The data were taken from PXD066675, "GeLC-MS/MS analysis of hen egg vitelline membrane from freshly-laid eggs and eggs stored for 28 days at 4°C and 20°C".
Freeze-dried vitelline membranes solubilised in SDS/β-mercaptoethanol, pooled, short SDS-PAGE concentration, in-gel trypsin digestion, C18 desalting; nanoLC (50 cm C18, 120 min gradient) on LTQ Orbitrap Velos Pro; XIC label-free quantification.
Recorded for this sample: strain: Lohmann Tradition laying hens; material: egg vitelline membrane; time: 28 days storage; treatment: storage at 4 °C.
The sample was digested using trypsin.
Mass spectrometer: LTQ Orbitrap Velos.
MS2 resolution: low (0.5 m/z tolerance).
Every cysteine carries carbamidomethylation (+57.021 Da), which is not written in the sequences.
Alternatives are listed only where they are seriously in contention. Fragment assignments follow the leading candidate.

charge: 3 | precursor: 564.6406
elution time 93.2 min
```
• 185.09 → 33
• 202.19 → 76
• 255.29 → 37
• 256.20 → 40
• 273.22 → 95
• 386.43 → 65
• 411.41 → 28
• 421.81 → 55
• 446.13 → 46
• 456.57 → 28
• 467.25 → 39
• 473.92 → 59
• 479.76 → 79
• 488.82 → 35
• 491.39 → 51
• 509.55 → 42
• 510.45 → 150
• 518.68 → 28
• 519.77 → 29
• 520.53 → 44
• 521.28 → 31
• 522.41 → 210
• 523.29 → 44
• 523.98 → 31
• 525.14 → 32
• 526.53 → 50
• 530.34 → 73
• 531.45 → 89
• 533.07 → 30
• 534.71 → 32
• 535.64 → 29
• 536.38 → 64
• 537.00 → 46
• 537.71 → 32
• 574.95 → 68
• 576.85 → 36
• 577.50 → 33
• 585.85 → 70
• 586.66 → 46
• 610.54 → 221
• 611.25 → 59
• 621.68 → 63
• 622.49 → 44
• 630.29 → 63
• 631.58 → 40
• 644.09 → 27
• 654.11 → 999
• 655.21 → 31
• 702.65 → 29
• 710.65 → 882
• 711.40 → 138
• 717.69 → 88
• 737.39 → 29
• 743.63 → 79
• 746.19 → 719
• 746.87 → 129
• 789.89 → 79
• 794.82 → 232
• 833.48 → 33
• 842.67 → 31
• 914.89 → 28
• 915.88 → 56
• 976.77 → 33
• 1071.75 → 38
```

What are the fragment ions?
202.19 [b(2)], 256.20 [b(3)-17], 273.22 [b(3)], 386.43 [b(4)], 510.45 [y(8)(2+)], 522.41 [y(4)], 523.29 [y(4) isotope], 536.38 [b(10)(2+)], 574.95 [y(9)(2+)], 610.54 [y(10)(2+)], 654.11 [y(11)(2+)], 710.65 [y(12)(2+)], 746.19 [y(13)(2+)], 1071.75 [b(10)]

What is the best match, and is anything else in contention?
NSALSAEERLVFSLR
Confidence: 99%
Other candidates: -

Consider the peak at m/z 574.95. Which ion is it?
The peak at m/z 574.95 is y(9)(2+): the last 9 residues (EERLVFSLR), charge 2+.

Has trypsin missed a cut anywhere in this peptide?
Yes, 1; the enzyme did not cut after R9.